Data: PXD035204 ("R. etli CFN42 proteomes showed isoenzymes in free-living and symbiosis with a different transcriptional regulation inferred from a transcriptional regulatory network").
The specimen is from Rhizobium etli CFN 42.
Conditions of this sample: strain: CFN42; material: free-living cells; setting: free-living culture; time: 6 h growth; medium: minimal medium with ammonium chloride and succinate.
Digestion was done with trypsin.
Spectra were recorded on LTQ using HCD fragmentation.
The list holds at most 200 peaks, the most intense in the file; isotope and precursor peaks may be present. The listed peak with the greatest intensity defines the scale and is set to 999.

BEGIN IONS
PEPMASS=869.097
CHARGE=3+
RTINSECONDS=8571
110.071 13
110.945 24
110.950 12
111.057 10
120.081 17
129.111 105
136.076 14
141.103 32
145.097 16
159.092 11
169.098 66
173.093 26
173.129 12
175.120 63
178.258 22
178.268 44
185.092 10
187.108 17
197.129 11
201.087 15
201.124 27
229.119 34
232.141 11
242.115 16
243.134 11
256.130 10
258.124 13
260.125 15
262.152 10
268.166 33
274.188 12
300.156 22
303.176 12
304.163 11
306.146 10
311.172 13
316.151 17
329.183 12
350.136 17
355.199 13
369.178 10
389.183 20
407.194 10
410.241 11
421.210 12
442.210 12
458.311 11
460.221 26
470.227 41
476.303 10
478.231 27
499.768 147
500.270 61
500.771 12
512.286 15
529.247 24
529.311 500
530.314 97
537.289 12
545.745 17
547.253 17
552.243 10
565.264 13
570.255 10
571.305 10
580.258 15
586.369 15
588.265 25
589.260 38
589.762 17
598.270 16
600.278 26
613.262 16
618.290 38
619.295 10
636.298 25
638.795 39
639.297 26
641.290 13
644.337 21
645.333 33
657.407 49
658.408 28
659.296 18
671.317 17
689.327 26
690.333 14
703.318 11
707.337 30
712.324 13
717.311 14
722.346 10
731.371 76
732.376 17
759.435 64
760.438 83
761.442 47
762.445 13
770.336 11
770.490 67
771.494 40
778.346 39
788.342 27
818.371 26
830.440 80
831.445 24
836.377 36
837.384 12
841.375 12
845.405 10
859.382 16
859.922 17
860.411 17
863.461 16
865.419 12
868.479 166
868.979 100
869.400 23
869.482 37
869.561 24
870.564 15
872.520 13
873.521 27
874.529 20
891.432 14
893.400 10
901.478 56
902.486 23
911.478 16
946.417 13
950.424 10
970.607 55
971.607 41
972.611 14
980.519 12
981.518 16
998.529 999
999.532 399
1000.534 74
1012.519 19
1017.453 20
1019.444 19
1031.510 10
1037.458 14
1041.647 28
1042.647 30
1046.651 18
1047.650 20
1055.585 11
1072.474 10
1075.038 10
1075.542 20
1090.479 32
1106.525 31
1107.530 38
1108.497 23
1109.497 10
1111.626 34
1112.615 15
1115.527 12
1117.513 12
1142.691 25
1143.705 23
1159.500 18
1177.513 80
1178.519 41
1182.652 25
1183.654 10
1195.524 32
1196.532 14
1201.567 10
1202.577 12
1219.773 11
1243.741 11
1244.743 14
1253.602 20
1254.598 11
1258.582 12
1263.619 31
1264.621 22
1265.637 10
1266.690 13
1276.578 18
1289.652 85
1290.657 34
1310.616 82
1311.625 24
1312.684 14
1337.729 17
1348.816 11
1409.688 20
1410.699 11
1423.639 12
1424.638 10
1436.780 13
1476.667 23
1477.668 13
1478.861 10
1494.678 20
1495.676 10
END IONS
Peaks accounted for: imm. F at 120.081; int. PA-CO at 141.103; a2 at 145.097; int. PA at 169.098; b2 at 173.093; int. LS-CO at 173.129; y1 at 175.120; int. SV at 187.108; int. AE at 201.087; int. LS at 201.124; int. VE at 229.119; b3-H2O at 242.115; b3 at 260.125; y2 at 262.152; int. PAV at 268.166; int. VEA at 300.156; int. ASF at 306.146; int. SVE at 316.151; int. PAVS at 355.199; b4-H2O at 389.183; b4 at 407.194; b5-H2O at 460.221; int. PAVSD at 470.227; b5 at 478.231; y10(2+) at 499.768; y10(2+) isotope at 500.270; y10(2+) 2nd isotope at 500.771; y5-NH3 at 512.286; y5 at 529.311; y5 isotope at 530.314; b6-H2O at 547.253; b6 at 565.264; b7-H2O at 618.290; b7-H2O isotope at 619.295; b7 at 636.298; y6 at 644.337; b8-H2O at 689.327; b8-H2O isotope at 690.333; b8 at 707.337; y7 at 731.371; y7 isotope at 732.376; b9-H2O at 818.371; y8 at 830.440; y8 isotope at 831.445; b9 at 836.377; b9 isotope at 837.384; b10 at 893.400; y9 at 901.478; y9 isotope at 902.486; b11 at 950.424; y10-H2O at 980.519; y10 at 998.529; y10 isotope at 999.532; y10 2nd isotope at 1000.534; b12-H2O at 1019.444; b12 at 1037.458; b13-H2O at 1090.479; b13 at 1108.497; b13 isotope at 1109.497; b14-H2O at 1177.513; b14-H2O isotope at 1178.519; y12 at 1182.652; y12 isotope at 1183.654; b14 at 1195.524; b14 isotope at 1196.532; b15-H2O at 1276.578; b16 at 1423.639; b16 isotope at 1424.638; b17-H2O at 1476.667; b17-H2O isotope at 1477.668; b17 at 1494.678; b17 isotope at 1495.676
Possible identities: {"TASFASAAEGGSASVEAIPAVSDPGLSR": "almost certain"}
Modified residues: none; Molecular formula: C110H177N31O42; Share of listed intensity explained: 57%; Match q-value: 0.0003; Protein match: Electron transfer flavoprotein subunit alpha (etfAf, Q2JYP2); Residues: 149-176; Protein's organism: Rhizobium etli; Residues whose order the peaks leave open: T1-A2, V15-E16, P24-L26